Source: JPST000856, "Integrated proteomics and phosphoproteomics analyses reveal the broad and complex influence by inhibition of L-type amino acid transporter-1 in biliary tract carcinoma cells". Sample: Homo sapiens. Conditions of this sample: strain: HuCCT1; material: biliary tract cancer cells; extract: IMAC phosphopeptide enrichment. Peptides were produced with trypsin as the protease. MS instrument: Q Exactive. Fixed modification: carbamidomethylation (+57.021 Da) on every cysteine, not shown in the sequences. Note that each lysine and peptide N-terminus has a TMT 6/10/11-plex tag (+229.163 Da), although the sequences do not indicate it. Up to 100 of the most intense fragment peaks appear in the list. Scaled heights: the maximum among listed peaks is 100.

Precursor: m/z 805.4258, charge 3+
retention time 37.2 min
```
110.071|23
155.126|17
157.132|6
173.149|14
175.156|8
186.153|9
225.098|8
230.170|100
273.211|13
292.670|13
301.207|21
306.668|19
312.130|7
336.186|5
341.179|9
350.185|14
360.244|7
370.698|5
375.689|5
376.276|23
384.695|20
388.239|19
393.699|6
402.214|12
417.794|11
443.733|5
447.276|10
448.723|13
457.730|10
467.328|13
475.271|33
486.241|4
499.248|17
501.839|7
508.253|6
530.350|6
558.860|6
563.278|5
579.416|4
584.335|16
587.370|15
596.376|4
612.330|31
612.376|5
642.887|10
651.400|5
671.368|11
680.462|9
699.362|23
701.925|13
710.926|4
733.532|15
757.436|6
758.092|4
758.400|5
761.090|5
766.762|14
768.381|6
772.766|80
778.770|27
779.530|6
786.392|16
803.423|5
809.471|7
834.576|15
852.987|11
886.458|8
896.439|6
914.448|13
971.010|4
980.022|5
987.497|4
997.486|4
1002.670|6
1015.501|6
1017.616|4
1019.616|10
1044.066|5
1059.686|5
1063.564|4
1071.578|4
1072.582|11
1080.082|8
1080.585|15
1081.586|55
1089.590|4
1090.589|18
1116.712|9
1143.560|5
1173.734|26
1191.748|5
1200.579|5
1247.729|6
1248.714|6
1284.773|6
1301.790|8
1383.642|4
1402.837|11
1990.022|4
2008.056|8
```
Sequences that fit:
1. ASSHSSQTQGGGS(+79.97)VTKK: firm
Modified residues: phosphorylation on S13; Chemical formula: C89[13C]12H172N26[15N]3O36P; Error: -0.6 ppm; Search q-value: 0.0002; Protein match: Prelamin-A/C (LMNA, P02545); Organism: Homo sapiens; Observed mass: 2413.256 Da; Stretches of unproven order: G11-S13
Fragment matches: 110.071 imm H, 225.098 SH internal, 230.170 cleaved tag, 273.211 a1, 301.207 b1, 306.668 b4²⁺, 312.130 SSH internal, 341.179 b5-H2O²⁺, 350.185 b5²⁺, 360.244 a2, 376.276 y1, 384.695 b6-H2O²⁺, 388.239 b2, 393.699 b6²⁺, 417.794 y3²⁺, 447.276 a3, 448.723 b7-H2O²⁺, 457.730 b7²⁺, 467.328 y4²⁺, 475.271 b3, 499.248 b8-H2O²⁺, 501.839 y5-H3PO4²⁺, 508.253 b8²⁺, 530.350 y6-H3PO4²⁺, 558.860 y7-H3PO4²⁺, 563.278 b9-H2O²⁺, 584.335 a4, 587.370 y8-H3PO4²⁺, 612.330 b4, 651.400 y9-H3PO4²⁺, 671.368 a5, 699.362 b5, 701.925 y10-H3PO4²⁺, 733.532 y2, 758.400 a6, 768.381 b6-H2O, 772.766 parent-H3PO4³⁺, 786.392 b6, 809.471 y12-H3PO4²⁺, 834.576 y3, 852.987 y13-H3PO4²⁺, 886.458 a7, 896.439 b7-H2O, 914.448 b7, 971.010 b16-H3PO4²⁺, 997.486 b8-H2O, 1002.670 y5-H3PO4, 1015.501 b8, 1059.686 y6-H3PO4, 1116.712 y7-H3PO4, 1143.560 b9, 1173.734 y8-H3PO4, 1200.579 b10, 1301.790 y9-H3PO4, 1383.642 b13-H3PO4, 1402.837 y10-H3PO4